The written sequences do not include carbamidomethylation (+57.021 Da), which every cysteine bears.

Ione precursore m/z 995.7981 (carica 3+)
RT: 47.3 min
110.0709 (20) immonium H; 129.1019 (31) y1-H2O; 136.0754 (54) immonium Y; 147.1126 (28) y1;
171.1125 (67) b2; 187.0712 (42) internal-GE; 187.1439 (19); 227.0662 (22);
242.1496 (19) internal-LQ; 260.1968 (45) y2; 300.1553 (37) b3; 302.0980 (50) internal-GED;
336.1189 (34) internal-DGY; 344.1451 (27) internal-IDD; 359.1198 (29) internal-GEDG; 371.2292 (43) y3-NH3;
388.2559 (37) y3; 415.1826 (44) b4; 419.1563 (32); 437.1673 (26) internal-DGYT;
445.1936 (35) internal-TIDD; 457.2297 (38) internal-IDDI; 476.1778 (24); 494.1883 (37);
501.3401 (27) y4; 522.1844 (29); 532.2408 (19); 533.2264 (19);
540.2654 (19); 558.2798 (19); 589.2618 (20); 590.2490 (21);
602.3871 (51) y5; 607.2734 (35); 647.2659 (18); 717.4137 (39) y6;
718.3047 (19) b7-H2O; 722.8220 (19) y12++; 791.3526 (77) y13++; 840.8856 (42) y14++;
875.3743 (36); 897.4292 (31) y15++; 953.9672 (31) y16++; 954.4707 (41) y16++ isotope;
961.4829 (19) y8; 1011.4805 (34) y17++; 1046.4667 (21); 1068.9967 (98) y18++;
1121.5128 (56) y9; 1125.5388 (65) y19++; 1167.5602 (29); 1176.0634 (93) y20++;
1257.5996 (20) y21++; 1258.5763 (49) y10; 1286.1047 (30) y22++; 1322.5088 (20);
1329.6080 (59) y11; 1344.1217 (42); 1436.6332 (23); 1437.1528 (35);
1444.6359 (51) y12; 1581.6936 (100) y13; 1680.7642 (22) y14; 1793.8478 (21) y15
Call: IGEDGYTIDDILVHDAHCEDDTLQLK (0.99)
Monoisotopic mass: 2984.3709 Da; Share of listed intensity explained: 77%; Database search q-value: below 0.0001; Precursor neutral mass: 2984.372 Da; Order not shown by the fragments: I1-G2, E19-D20

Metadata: The biological source of the sample is Prevotella intermedia ATCC 25611 = DSM 20706. Recorded for this sample: strain: ATCC 25611. The peptides come from proteins digested with trypsin. Mass spectrometer used: Orbitrap Fusion Lumos.